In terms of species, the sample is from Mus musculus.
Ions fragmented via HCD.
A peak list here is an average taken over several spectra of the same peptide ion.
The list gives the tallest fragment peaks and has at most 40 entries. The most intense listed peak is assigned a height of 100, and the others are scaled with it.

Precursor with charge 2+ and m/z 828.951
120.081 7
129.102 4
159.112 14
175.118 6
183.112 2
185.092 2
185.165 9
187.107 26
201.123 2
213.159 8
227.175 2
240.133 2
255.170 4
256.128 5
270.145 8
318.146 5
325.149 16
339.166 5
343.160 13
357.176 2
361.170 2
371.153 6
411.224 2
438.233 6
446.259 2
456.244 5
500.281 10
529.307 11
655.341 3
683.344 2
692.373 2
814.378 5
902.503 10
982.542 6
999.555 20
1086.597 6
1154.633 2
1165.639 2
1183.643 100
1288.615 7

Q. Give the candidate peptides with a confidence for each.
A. SVSSLPSPPLYPLGSR
Estimated probability: 99%
Other candidates: none

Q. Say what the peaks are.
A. a2 at 159.112, y1 at 175.118, internal SL-H2O at 183.112, internal PS at 185.092, b2 at 187.107, internal SL at 201.123, b3-H2O at 256.128, b4-H2O at 343.160, b4 at 361.170, b5-H2O at 456.244, y9^2+ at 500.281, y5 at 529.307, internal PSPPLY at 655.341, y6 at 692.373, y8 at 902.503, y9-NH3 at 982.542, y9 at 999.555, y10 at 1086.597, y11-H2O at 1165.639, y11 at 1183.643

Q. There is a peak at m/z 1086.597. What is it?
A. The peak at m/z 1086.597 is the ion y10, which here means the last 10 residues (SPPLYPLGSR), charge 1+.